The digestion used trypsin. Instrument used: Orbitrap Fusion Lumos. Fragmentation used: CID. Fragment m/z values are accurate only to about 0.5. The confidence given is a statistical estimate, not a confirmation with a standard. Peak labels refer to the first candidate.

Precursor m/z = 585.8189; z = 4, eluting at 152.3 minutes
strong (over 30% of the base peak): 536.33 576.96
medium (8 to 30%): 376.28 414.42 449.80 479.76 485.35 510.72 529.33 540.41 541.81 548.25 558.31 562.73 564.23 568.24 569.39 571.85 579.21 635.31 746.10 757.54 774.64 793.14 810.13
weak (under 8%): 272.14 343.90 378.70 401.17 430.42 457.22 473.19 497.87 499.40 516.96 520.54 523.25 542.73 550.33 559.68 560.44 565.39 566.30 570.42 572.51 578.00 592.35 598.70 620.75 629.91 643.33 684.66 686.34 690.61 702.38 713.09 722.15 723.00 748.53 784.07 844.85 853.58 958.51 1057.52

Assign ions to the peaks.
y2: 272.14
y3: 401.17
b8++: 449.80
b3: 457.22
b9++: 485.35
b10++: 541.81
y4: 548.25
b11-H2O++: 568.24
b11++: 576.96
y12++: 629.91
y5: 635.31
b5: 643.33
y13++: 686.34
b13++: 702.38
b14++: 746.10
y15++: 757.54
b15++: 774.64
y7 or y16++: 793.14
b16++: 810.13
b17++: 853.58

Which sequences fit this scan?
1. [TMT6plex]-GAVDALAAALAHISGASSFEPR | almost certain

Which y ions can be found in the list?
y2, y3, y4, y5, y12, y13 and y15.